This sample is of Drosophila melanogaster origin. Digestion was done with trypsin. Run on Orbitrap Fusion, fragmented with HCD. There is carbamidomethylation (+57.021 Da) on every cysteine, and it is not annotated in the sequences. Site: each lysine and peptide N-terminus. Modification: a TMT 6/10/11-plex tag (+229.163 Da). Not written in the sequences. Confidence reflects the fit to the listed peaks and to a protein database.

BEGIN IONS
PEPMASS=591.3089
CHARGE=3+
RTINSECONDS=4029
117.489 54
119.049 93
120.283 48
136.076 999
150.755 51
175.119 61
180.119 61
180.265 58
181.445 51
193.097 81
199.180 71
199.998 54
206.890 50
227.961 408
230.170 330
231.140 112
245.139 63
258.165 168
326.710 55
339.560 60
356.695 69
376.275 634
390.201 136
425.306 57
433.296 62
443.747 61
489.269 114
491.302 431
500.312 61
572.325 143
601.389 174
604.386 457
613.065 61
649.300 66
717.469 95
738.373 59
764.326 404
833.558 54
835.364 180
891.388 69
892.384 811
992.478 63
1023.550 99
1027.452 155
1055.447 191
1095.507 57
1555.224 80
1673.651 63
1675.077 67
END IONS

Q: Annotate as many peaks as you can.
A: 376.275 (y1) | 491.302 (y2) | 604.386 (y3) | 717.469 (y4) | 390.201 (b1) | 489.269 (b2) | 649.300 (b3) | 764.326 (b4) | 835.364 (b5) | 892.384 (b6) | 1055.447 (b7) | 1027.452 (a7) | 136.076 (immonium Y) | 230.170 (whole tag)

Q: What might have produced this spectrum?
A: {"CVCDAGYLLDK": "confident"}

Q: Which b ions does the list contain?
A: b1, b2, b3, b4, b5, b6 and b7.